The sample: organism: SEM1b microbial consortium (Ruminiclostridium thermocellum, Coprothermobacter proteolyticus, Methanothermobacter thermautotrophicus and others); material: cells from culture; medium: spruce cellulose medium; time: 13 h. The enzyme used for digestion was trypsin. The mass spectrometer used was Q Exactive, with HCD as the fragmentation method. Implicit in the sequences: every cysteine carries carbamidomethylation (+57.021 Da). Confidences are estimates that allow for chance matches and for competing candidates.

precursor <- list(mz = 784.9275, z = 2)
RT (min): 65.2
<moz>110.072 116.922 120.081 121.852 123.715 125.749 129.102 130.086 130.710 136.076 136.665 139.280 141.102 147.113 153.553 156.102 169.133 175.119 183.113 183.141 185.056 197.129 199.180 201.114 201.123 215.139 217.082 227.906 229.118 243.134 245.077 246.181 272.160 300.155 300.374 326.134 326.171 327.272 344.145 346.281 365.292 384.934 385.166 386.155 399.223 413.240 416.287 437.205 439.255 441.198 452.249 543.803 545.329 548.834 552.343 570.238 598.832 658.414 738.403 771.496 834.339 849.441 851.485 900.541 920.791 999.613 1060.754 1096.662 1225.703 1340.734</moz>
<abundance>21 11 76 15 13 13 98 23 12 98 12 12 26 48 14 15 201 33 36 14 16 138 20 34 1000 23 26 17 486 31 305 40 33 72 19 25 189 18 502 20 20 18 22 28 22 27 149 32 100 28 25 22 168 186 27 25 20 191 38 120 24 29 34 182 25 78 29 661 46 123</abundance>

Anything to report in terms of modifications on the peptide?
No modifications to list.

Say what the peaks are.
129.102 (y1-H2O), 130.086 (y1-NH3), 147.113 (y1), 169.133 (PV-CO internal), 197.129 (PV internal), 201.123 (a2), 215.139 (EI-CO internal), 217.082 (DE-CO internal), 229.118 (b2), 243.134 (EI internal), 245.077 (DE internal), 246.181 (y2), 300.155 (IEG internal), 326.134 (b3-H2O), 326.171 (EPV internal), 344.145 (b3), 399.223 (EGLV internal), 413.240 (IIEG internal), 416.287 (y4), 439.255 (PVEI internal), 441.198 (DEPV internal), 545.329 (y5), 548.834 (y10++), 552.343 (PVEII internal), 570.238 (b5), 658.414 (y6), 771.496 (y7), 900.541 (y8), 999.613 (y9), 1096.662 (y10), 1225.703 (y11), 1340.734 (y12)

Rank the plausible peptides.
DLDEPVEIIEGLVK
Confidence: very high, 99%